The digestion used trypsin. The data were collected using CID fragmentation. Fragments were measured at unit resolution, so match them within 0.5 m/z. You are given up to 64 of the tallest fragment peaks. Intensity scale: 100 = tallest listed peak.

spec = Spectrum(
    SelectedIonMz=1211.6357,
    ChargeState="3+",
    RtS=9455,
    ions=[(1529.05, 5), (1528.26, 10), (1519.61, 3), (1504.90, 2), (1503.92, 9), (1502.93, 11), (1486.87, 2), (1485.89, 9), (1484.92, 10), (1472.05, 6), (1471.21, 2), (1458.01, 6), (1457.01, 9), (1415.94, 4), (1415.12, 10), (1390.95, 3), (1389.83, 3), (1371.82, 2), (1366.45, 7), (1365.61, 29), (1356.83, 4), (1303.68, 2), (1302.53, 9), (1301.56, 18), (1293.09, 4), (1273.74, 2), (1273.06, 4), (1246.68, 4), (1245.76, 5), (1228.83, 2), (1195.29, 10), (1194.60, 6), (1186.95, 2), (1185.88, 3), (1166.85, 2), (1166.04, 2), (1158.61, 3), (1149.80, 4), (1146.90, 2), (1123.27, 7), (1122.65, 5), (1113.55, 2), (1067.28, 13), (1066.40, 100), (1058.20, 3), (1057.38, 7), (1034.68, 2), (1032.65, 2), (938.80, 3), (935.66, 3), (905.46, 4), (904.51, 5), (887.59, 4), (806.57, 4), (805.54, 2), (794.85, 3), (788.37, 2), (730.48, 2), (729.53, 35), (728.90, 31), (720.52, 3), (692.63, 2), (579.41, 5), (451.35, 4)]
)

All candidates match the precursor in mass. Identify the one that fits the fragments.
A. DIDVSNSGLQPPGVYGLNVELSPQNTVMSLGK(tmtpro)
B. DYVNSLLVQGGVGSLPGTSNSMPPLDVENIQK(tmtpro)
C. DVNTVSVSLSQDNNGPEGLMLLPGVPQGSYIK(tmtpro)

B

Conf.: very high
Fragment ions: 451.35 is y1 | 692.63 is y3 | 728.90 is y10++ | 805.54 is b7 | 806.57 is y4 | 887.59 is b8-NH3 | 904.51 is b8 | 935.66 is y5 | 1032.65 is b9 | 1034.68 is y6 | 1066.40 is y17++ | 1122.65 is y18++ | 1149.80 is y7 | 1273.06 is y22++ | 1301.56 is y23++ | 1365.61 is y24++ | 1389.83 is b14 | 1390.95 is b14 M+1 | 1415.12 is y25++ | 1457.01 is y10 | 1458.01 is y10 M+1 | 1484.92 is b15-H2O | 1502.93 is b15 | 1503.92 is b15 M+1 | 1528.26 is y27++ or b30++